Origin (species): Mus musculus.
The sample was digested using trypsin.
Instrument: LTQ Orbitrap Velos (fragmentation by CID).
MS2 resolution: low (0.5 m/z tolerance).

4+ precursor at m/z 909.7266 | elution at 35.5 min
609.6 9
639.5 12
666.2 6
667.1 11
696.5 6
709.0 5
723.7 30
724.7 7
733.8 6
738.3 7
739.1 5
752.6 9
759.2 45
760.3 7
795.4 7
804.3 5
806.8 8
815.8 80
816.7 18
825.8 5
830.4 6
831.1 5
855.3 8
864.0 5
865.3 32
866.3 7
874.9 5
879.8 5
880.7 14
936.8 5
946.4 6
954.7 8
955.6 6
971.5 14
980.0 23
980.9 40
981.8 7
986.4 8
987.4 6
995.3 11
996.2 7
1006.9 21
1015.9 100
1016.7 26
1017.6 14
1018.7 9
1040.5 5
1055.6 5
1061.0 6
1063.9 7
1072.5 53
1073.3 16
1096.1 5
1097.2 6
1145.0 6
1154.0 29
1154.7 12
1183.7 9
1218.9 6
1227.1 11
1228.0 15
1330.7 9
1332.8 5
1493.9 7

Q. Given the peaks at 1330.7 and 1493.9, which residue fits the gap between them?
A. With a residue mass of 163.1, tyrosine (Y) matches the gap of 163.2.

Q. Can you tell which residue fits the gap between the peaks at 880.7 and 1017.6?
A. The residue mass of histidine (H) is 137.1, which matches the gap of 136.9.

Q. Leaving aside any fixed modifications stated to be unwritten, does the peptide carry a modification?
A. Yes. What should be reported: a heavy SILAC label on K1 and a heavy SILAC label on R31.

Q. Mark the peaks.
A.
mz,ion
609.6,y10++
639.5,y5
667.1,y11++
696.5,b6
723.7,y12++
752.6,y6
759.2,y13++
815.8,y14++
865.3,y15++
880.7,y7
980.0,y17++
980.9,y25+++
995.3,b17-H2O++
1015.9,y18++
1017.6,y8
1018.7,y8 iso1
1055.6,b9
1072.5,y19++
1154.0,y20++
1183.7,b10
1227.1,y21++
1330.7,b11
1332.8,y11
1493.9,b12

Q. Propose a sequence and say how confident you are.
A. {"K[Label:13C(6)15N(2)]DTLTEEETQFYIAETVLAIDSIHQLGFIHR[Label:13C(6)15N(4)]": 0.99}

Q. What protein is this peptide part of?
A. Serine/threonine-protein kinase 38 (Stk38, Q91VJ4), residues 181 to 211.